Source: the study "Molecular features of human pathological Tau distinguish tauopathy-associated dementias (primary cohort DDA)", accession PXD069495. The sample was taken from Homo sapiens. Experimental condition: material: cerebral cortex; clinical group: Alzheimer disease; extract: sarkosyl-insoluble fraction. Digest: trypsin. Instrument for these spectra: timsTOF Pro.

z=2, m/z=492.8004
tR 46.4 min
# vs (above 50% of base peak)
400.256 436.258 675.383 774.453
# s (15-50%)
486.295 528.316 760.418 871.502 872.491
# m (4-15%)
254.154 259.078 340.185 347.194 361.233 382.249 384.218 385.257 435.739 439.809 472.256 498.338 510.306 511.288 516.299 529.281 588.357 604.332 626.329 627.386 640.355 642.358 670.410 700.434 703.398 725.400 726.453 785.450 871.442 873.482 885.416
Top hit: LPVFQPGVK [99%]
Chemical formula: C48H77N11O11 | Calculated mass: 983.5804 Da | Mass error: +5.9 ppm | Share of listed intensity explained: 58% | Cleavages seen: 5 of 8
Interpreted peaks: 400.256 is y(4); 436.258 is y(8)++; 472.256 is internal-PVFQ; 511.288 is y(5)-NH3; 528.316 is y(5); 626.329 is internal-PVFQPG; 675.383 is y(6); 774.453 is y(7); 871.502 is y(8)